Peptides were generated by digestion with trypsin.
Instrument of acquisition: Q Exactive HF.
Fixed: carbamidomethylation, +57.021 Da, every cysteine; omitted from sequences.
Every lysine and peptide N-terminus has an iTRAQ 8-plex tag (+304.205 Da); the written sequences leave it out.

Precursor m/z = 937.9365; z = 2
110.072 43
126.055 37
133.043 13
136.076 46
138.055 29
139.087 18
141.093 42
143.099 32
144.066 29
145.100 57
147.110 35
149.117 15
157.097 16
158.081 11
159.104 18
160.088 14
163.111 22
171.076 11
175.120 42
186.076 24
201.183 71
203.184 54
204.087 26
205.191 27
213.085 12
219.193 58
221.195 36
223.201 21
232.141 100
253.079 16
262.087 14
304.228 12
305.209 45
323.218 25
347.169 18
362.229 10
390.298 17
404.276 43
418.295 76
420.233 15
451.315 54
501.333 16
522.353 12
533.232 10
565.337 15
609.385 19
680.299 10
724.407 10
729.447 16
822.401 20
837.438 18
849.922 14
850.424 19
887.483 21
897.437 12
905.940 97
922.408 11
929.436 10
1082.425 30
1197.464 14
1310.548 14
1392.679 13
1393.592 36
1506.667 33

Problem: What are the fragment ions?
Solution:
  175.120 y1+ +R
  232.141 y2+ +G
  347.169 y3+ +D
  533.232 y5+ +GE
  680.299 y6+ +F
  922.408 y8+ +NQ
  1082.425 y9+ +C
  1197.464 y10+ +D
  1310.548 y11+ +L
  418.295 b1+ +L
  565.337 b2+ +M(+15.99)
  1393.592 y12-CH4SO+
  501.333 b2-CH4SO+
  729.447 b4-CH4SO+
  390.298 a1+
  905.940 prec-CH4SO++
  929.436 prec-NH3++
  133.043 C(cam) immonium

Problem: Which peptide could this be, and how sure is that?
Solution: LM(+15.99)LDCNQFGEDGR (99%)

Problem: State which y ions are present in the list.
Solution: y1, y2, y3, y5, y6, y8, y9, y10 and y11.

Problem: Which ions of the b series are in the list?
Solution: b1 and b2.